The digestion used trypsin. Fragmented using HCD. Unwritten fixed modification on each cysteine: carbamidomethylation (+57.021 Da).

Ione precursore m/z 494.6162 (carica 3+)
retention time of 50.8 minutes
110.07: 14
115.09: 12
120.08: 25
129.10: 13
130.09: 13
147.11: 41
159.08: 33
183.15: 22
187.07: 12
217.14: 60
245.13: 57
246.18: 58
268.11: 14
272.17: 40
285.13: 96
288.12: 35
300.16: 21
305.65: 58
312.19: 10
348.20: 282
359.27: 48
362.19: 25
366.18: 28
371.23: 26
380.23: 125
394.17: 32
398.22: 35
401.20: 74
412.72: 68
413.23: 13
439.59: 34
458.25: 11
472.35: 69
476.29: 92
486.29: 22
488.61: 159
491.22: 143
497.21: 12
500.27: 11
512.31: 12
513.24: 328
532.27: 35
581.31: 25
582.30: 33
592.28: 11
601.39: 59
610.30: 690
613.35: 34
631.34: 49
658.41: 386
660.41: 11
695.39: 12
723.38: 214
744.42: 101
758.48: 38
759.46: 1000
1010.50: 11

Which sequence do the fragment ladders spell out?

The uncharged mass of the precursor at m/z 494.6162 (3+) is 1480.827 Da.

y ladder (C-terminus first), start = water + proton (19.018):
y1 147.11: +128.09 = K
y2 246.18: +99.07 = V
y3 359.27: +113.09 = L/I
y4 472.35: +113.08 = L/I
y5 601.39: +129.04 = perhaps E
y6 658.41: +57.02 = G
y7 759.46: +101.05 = T
Step from the last y ion to MH+: 722.37 = a gap of unknown composition

b ions: N-terminus first, starting mass one proton (1.007):
b2 285.13: +284.12 = a mass that would fit F + H
b3 398.22: +113.09 = L/I
b4 513.24: +115.02 = D
b5 610.30: +97.06 = P
b6 723.38: +113.08 = L/I
b ion 1010.50: +287.12 = a mass that would fit T + W

That gives <284.12>LDPLTG<129.04>LLVK; these steps do not settle the rest. Leu and Ile weigh the same, so both are written L.

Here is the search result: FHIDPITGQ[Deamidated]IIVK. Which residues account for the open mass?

284.12 = FH (calculated 284.127)
129.04 = Q[Deamidated] (calculated 129.043)
Peptide mass: 1480.829 Da (calculated).

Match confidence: firm
Peak labels: 110.07: immonium H | 120.08: immonium F | 129.10: y1-H2O | 130.09: y1-NH3 | 147.11: y1 | 159.08: TG internal | 187.07: GQ[Deamidated] internal | 246.18: y2 | 285.13: b2 | 288.12: TGQ[Deamidated] internal | 300.16: GQ[Deamidated]I internal | 305.65: b5++ | 312.19: PIT internal | 359.27: y3 | 362.19: b6++ | 366.18: HID internal | 371.23: y7-H2O++ | 380.23: y7++ | 398.22: b3 | 401.20: ITGQ[Deamidated] internal | 412.72: b7++ | 472.35: y4 | 476.29: y9-H2O++ | 488.61: precursor-H2O+++ | 513.24: b4 | 582.30: a5 | 592.28: b5-H2O | 601.39: y5 | 610.30: b5 | 658.41: y6 | 695.39: a6 | 723.38: b6 | 759.46: y7 | 1010.50: b9